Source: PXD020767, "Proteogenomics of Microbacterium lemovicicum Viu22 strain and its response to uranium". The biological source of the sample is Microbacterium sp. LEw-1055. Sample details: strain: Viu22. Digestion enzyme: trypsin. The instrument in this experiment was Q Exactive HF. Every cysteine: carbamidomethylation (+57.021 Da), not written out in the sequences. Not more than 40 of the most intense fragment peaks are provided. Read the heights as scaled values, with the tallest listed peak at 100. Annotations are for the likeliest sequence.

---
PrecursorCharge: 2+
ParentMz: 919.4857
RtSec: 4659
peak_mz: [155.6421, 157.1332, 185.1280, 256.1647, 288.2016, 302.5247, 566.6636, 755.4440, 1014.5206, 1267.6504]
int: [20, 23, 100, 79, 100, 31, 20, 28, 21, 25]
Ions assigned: 157.1332 = a2+ | 185.1280 = b2+ | 256.1647 = b3+ | 288.2016 = y2+ | 755.4440 = y7+ | 1014.5206 = y10+ | 1267.6504 = y13+
Candidate sequences:
* IAAISDGPVGSDAPAIDLR - 90%
Molecular formula: C79H132N22O28
Calculated monoisotopic mass: 1836.9581 Da
Precursor mass error: -0.7 ppm
Bonds covered: 6 of 18
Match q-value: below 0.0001
Residues the ladder does not order: I1-A2, I4-D6, G7-V9, G10-D12, A13-D17, L18-R19